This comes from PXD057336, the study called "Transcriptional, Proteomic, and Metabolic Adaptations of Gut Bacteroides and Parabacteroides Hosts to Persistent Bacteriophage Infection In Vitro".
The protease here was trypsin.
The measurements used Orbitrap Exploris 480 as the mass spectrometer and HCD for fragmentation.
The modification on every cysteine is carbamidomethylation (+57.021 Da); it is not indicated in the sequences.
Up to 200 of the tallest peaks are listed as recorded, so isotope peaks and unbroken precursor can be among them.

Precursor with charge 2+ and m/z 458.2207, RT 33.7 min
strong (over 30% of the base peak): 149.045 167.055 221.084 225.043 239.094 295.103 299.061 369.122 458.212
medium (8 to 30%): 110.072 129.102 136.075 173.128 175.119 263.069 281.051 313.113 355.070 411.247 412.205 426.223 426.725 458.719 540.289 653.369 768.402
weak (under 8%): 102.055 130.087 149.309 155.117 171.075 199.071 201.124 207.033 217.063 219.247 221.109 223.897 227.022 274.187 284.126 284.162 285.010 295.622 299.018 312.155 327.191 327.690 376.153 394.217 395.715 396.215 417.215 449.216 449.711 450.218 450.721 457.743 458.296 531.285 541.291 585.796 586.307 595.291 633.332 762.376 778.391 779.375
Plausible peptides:
#1 M[+15.9949]DIEHVR - 90%
Chemical formula: C37H62N12O13S
Calculated monoisotopic mass: 914.4280 Da
Intensity explained: 17%
Bonds covered: 6 of 6
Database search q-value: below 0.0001
Measured neutral mass: 914.427 Da
Order taken from the database: none
Identified fragments: y4 (540.289); parent-CH4SO(2+) (426.223); y5 (653.369); y3 (411.247); y6 (768.402); b2 (263.069); y1 (175.119); imm. H (110.072); parent-CH4SO(2+) isotope (426.725); imm. E (102.055); y5(2+) (327.191); y4 isotope (541.291); y2 (274.187); b3 (376.153); parent-H2O(2+) (449.216); b3-CH4SO (312.155); b2-CH4SO (199.071); y3-NH3 (394.217); y5(2+) isotope (327.690); parent-NH3(2+) (449.711)